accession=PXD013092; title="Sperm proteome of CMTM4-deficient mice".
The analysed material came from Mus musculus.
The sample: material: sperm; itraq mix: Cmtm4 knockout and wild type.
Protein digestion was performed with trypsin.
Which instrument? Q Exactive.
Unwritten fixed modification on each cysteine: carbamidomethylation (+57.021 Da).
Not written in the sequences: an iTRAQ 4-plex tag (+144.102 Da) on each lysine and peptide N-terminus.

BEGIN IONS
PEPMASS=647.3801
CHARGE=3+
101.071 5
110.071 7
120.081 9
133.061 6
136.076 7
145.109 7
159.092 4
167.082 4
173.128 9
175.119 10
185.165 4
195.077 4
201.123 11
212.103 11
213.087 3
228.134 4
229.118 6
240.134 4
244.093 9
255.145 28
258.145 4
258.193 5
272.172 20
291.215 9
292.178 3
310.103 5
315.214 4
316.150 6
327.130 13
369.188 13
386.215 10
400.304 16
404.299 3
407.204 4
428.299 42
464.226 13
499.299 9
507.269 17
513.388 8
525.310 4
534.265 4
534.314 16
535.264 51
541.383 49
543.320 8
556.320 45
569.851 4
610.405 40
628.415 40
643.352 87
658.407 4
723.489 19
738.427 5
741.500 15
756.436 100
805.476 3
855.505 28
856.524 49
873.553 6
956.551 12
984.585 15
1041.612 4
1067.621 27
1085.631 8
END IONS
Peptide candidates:
1) LGLLSLDQTVLSGINPR (very high, 99%)
Mods: only the fixed ones | Calculated mass: 1939.1224 Da | Intensity explained: 78% | Bond coverage: 16 of 16 | Protein: Potassium channel subfamily U member 1 (Kcnu1, O54982) | Position in protein: 968-984 | Taxon: Mus musculus | Observed mass: 1939.118 Da | Stretches of unproven order: none
Peak assignments:
y7: 756.436
y6: 643.352
b7: 856.524
b4: 541.383
y5: 556.320
b3: 428.299
b5: 628.415
b5-H2O: 610.405
y8: 855.505
y2-NH3: 255.145
b9-H2O: 1067.621
y2: 272.172
b6-H2O: 723.489
a3: 400.304
b6: 741.500
b8: 984.585
y3-NH3: 369.188
y9: 956.551
int NP: 212.103
int LS: 201.123
y3: 386.215
y1: 175.119
int LS-CO: 173.128
int DQ: 244.093
y4: 499.299
b9: 1085.631
a4: 513.388
whole tag: 145.109
int LD: 229.118
int SLD: 316.150
b1: 258.193
y7-H2O: 738.427
immonium Q: 101.071
b2: 315.214
int IN: 228.134
int LSG-H2O: 240.134
int LSG: 258.145